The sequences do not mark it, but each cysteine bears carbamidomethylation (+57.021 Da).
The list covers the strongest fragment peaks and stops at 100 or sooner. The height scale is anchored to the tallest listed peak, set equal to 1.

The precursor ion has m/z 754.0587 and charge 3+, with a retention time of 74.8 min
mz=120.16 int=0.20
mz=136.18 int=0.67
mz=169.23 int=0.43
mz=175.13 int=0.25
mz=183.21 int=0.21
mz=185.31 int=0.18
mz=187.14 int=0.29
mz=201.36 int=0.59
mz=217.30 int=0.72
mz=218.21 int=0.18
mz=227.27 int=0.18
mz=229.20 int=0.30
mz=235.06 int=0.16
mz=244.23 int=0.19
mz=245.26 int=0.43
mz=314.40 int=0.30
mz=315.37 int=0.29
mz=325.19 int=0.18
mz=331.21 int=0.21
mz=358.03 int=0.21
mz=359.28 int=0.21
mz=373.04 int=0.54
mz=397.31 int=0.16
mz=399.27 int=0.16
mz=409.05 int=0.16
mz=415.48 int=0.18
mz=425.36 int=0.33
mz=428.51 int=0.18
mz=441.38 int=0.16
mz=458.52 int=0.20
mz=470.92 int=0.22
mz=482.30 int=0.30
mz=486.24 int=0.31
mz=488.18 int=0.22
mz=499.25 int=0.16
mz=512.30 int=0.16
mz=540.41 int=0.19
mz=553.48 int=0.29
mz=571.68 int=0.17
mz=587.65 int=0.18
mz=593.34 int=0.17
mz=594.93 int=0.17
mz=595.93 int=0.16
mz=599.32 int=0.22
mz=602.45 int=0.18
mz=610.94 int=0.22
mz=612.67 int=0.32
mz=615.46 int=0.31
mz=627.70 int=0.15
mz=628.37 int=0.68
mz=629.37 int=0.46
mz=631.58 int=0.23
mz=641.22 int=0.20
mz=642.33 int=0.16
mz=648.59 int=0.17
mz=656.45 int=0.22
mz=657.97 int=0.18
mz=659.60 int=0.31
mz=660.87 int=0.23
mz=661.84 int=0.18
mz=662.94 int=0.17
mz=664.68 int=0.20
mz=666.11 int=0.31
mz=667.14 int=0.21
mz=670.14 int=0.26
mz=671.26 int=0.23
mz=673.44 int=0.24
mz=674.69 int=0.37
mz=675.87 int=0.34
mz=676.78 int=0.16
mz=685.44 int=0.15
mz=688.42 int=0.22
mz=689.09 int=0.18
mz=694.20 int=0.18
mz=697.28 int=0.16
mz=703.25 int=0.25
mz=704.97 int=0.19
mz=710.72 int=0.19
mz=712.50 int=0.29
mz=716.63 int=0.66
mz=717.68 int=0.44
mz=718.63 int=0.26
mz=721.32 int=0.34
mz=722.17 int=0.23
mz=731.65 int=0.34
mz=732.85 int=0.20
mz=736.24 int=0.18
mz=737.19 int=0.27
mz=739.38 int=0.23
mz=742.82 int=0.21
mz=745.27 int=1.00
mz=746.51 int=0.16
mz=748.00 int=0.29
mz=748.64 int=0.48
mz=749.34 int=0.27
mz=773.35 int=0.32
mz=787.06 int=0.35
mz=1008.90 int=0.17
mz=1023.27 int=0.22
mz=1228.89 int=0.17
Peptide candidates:
#1 LMNESLMLVTALNPHIGYDK at M+1 (weak, 50%)
#2 LMNESLMLVTALN(+0.98)PHIGYDK (very weak, 25%)
#3 anything else (very weak, 25%)
Deamidation and a 13C precursor both add about 1 Da.
Neutral mass: 2259.154 Da (M+1 peak)
Annotated peaks (best match):
136.18: immonium Y
217.30: a(2)
245.26: b(2)
331.21: a(3)
359.28: b(3)
425.36: y(3)
482.30: y(4)
488.18: b(4)
602.45: b(11)^2+
664.68: y(12)^2+
688.42: b(6)
721.32: y(13)^2+
748.00: precursor-18^3+

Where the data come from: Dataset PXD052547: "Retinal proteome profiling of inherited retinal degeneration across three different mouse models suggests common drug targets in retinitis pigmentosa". Sample origin: Mus musculus. Conditions of this sample: material: retina; genotype: RhoP23H/WT heterozygous; health: retinitis pigmentosa model (autosomal dominant). Protease used: trypsin. Tandem mass spectra were obtained on Orbitrap Fusion Lumos by means of HCD fragmentation. Fragments were measured at unit resolution, so match them within 0.5 m/z.